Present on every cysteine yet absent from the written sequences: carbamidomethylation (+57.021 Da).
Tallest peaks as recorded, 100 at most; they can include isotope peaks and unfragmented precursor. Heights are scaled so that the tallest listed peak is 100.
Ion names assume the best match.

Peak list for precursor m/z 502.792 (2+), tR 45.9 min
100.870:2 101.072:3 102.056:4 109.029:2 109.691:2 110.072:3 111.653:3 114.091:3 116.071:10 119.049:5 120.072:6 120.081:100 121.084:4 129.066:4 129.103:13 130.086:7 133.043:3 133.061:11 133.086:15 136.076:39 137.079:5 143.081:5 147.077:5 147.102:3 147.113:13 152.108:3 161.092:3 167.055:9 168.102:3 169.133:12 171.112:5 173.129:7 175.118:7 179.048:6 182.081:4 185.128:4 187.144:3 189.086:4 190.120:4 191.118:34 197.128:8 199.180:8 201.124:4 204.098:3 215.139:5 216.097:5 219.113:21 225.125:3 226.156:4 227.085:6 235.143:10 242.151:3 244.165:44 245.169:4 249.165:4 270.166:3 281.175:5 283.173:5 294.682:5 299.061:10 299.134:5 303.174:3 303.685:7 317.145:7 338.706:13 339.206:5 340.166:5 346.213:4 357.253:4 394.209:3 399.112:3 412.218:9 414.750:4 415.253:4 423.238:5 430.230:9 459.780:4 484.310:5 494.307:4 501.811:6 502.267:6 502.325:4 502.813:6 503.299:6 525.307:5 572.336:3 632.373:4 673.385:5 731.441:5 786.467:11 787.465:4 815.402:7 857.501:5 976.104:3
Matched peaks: 147.113: y1, 244.165: y2, 357.253: y3, 572.336: y5, 673.385: y6, 786.467: y7, 857.501: y8, 219.113: b2, 129.103: y1-H2O, 130.086: y1-NH3, 226.156: y2-H2O, 191.118: a2, 299.134: internal TNT-H2O, 317.145: internal TNT, 430.230: internal LTNT, 120.081: Imm-F, 121.084: Imm-F iso1, 245.169: y2 iso1, 787.465: y7 iso1
Proposed sequence: FALTNTIPK, probability 99%
Modifications: none; Formula: C47H77N11O13; Theoretical neutral mass: 1003.5702 Da; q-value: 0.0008; Neutral mass: 1003.569 Da; Order not fixed by the main ion series: N5-T6

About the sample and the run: Digestion of the proteins employed trypsin. Instrument: Q Exactive HF; fragmentation: HCD.